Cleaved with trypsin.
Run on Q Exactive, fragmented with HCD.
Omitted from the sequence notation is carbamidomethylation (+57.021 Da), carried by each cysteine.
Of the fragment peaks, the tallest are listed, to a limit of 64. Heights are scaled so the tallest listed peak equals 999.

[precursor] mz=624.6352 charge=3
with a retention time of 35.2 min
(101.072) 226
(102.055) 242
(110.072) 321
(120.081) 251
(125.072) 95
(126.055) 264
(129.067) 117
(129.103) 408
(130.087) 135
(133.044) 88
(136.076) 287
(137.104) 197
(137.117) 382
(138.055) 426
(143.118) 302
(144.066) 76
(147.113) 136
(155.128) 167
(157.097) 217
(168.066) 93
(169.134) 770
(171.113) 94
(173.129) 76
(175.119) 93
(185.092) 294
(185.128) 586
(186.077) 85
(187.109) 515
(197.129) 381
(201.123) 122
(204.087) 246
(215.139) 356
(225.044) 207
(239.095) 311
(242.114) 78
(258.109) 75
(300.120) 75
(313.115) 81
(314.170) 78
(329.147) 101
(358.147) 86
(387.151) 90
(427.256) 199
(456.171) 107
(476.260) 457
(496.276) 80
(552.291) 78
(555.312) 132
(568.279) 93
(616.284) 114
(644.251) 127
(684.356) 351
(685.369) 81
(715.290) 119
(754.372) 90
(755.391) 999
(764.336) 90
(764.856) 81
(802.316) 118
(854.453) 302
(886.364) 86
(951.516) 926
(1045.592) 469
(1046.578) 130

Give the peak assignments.
y1 = 185.128, y2 = 314.170, y3 = 427.256, y4 = 555.312, y5 = 684.356, y6 = 755.391, y7 = 854.453, y8 = 951.516, y8++ = 476.260, b2 = 185.092, b4 = 387.151, b5-H2O = 456.171, b7-H2O = 644.251, b8-H2O = 715.290, b9-H2O = 802.316, a2 = 157.097, internal-PSD = 300.120, internal-AEQ = 329.147, imm(Q) = 101.072, imm(E) = 102.055

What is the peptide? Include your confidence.
SPSDSSTASTPVAEQIER[+10.0083] - 0.99

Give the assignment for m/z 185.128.
Peak m/z 185.128 -> y1: the last residue (R), charge 1+.